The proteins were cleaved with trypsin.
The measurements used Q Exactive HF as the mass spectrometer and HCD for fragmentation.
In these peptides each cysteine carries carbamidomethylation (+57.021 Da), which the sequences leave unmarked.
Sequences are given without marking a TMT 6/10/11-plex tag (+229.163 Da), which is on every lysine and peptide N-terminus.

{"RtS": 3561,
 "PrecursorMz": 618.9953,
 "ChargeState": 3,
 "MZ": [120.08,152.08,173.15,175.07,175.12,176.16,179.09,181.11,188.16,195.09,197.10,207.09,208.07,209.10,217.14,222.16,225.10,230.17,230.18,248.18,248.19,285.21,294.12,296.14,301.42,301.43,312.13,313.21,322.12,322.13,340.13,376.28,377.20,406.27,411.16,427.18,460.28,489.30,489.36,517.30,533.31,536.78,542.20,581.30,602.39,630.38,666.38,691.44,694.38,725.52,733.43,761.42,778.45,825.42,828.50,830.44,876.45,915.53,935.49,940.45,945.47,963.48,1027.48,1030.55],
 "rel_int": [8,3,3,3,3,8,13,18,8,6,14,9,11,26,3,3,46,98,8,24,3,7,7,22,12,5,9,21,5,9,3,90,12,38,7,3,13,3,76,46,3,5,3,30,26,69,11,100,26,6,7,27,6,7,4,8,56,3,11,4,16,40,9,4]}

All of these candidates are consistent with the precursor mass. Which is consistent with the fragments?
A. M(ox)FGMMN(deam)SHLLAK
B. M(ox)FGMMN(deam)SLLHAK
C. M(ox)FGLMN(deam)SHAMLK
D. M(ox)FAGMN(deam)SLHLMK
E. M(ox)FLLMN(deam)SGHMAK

Choice C (M(ox)FGLMN(deam)SHAMLK). Matched b and y ion counts: 3 for A, 3 for B, 12 for C, 2 for D and 2 for E.

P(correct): 99%
Fragment matches:
- 376.28: y1
- 489.36: y2
- 691.44: y4
- 828.50: y5
- 915.53: y6
- 1030.55: y7
- 377.20: b1
- 581.30: b3
- 694.38: b4
- 825.42: b5
- 940.45: b6
- 1027.48: b7
- 602.39: y3-H2O
- 460.28: b2-CH4SO
- 517.30: b3-CH4SO
- 630.38: b4-CH4SO
- 761.42: b5-CH4SO
- 876.45: b6-CH4SO
- 963.48: b7-CH4SO
- 666.38: a4
- 296.14: internal-SHA
- 322.12: internal-N(deam)SH-H2O
- 340.13: internal-N(deam)SH
- 411.16: internal-N(deam)SHA
- 427.18: internal-SHAM
- 120.08: imm. F
- 230.17: whole tag